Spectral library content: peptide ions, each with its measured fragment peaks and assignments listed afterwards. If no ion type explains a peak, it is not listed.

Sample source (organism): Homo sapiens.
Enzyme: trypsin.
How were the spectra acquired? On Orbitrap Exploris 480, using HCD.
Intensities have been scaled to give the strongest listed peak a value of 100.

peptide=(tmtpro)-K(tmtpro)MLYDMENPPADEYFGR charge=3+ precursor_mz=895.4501
112.087 11 Imm-R-NH3
120.081 22 Imm-F
136.076 19 Imm-Y
158.092 14 y1-NH3
175.119 40 y1
232.140 10 y2
284.124 14 internal-PAD
305.214 25 whole tag
362.182 12 y3-NH3
369.262 16 b1(2+)
379.209 11 y3
381.177 32 internal-PPAD
413.164 10 internal-PADE
434.782 19 b2(2+)
491.324 21 b3(2+)
510.220 14 internal-PPADE
526.247 11 y9(2+)
526.747 13 y9(2+) isotope
542.273 34 y4
630.370 52 b5(2+)
630.871 62 b5(2+) isotope
653.305 11 y5-H2O
671.315 100 y5
737.516 11 b1
760.413 11 b7(2+)
760.912 17 b7(2+) isotope
786.342 17 y6
857.380 18 y7
954.432 54 y8
1034.466 18 y9-NH3
1051.485 86 y9
1052.488 100 y9 isotope
1165.528 20 y10
1166.531 26 y10 isotope
1425.611 18 y12
Estimated confidence: firm, 99%

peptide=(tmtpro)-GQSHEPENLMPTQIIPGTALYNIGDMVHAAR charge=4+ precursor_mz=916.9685
110.071 12 Imm-H
136.076 18 Imm-Y
155.081 7 internal-PG
175.119 8 y1
181.097 9 internal-PT-H2O
199.108 7 internal-PT
230.114 4 internal-TQ
238.119 10 internal-PGT-H2O
256.129 10 internal-PGT
278.113 4 internal-YN
305.214 4 whole tag
309.156 27 internal-PTQ-H2O
317.193 6 y3
327.166 46 internal-PTQ
341.146 13 internal-PEN
357.696 6 b4(2+)
422.217 14 b5(2+)
440.250 27 internal-PTQI
454.229 8 internal-PENL
454.252 9 y4
535.265 7 b7(2+)
577.327 7 b3
585.270 4 internal-PENLM
592.287 46 b8(2+)
639.823 5 b9-H2O(2+)
648.829 100 b9(2+)
684.361 22 y6
705.838 5 b10-NH3(2+)
714.347 59 b10(2+)
799.389 5 y7
804.396 8 b12-H2O(2+)
813.400 6 b12(2+)
815.433 7 a5
843.428 54 b5
856.409 32 y8
868.424 8 b13-H2O(2+)
877.428 15 b13(2+)
933.971 9 b14(2+)
969.495 11 y9
1083.537 21 y10
1183.567 4 b8
1246.600 21 y11
1296.650 9 b9
1359.685 8 y12
1427.691 19 b10
1430.721 5 y13
1668.821 5 y16-NH3
1685.843 37 y16
Estimated confidence: firm, 99%